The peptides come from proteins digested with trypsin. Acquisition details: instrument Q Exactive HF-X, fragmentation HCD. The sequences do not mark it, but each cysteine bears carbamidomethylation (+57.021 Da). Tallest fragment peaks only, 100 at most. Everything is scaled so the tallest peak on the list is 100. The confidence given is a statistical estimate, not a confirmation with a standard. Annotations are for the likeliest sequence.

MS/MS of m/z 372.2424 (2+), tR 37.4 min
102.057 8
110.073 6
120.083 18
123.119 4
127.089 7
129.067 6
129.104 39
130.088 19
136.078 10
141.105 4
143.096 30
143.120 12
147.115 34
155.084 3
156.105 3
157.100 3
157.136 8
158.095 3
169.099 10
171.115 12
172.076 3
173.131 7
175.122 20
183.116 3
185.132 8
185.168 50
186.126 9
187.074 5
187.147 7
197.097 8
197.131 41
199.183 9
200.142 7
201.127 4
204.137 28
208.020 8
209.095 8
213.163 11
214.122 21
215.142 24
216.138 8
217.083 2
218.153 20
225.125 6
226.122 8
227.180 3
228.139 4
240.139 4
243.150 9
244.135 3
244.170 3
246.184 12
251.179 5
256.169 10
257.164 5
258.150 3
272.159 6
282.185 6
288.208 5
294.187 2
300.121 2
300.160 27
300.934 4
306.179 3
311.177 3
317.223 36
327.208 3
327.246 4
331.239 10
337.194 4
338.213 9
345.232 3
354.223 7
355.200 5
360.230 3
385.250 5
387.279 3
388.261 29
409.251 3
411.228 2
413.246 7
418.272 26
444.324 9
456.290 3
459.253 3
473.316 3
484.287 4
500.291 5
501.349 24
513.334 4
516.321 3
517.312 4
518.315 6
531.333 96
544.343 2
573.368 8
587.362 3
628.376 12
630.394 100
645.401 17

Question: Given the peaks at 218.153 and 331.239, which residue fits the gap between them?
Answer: Spacing 113.086 -> leucine or isoleucine (L/I), residue mass 113.084.

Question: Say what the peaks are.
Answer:
- 147.115: y1 +K
- 218.153: y2 +A
- 331.239: y3 +I
- 444.324: y4 +L
- 573.368: y5 +E
- 630.394: y6 +G
- 171.115: b2 +IG
- 300.160: b3 +E
- 413.246: b4 +L
- 129.104: y1-H2O
- 130.088: y1-NH3
- 200.142: y2-H2O
- 201.127: y2-NH3
- 143.120: a2
- 385.250: a4
- 102.057: imm(E)

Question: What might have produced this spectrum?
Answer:
1. IGELIAK [strong]

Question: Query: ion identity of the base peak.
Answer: m/z 630.394 is y6: the last 6 residues (GELIAK), charge 1+.

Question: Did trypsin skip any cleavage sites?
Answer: None were missed.

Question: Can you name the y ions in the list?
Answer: y1, y2, y3, y4, y5 and y6.

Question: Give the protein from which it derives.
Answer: Serine hydroxymethyltransferase (glyA, A0A1D2KDI9, Brochothrix thermosphacta), residues 376 to 382; number of other genes with the same peptide: 2.